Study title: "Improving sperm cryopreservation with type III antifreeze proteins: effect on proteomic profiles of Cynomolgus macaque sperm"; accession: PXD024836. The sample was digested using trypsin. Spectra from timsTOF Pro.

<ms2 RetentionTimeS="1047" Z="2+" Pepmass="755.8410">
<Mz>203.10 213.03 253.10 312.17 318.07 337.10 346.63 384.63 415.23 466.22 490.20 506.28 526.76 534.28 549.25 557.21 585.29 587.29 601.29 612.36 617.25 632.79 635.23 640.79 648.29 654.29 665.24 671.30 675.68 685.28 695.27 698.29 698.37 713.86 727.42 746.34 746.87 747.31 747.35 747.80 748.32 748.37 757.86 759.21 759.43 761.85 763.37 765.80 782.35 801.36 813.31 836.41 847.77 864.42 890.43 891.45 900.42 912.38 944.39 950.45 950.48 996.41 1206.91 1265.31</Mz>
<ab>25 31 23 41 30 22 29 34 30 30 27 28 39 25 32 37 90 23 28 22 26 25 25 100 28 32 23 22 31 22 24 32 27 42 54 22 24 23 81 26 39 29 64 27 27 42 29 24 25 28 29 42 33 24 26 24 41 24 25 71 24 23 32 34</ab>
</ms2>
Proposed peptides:
  TEC(cam)GIDHIC(cam)IHR, low, 60%
Precursor neutral mass: 1509.667 Da
Ion assignments: 312.17 -> y2, 585.29 -> y4, 698.37 -> y5, 950.45 -> y7, 640.79 -> y10++, 813.31 -> b7, 203.10 -> a2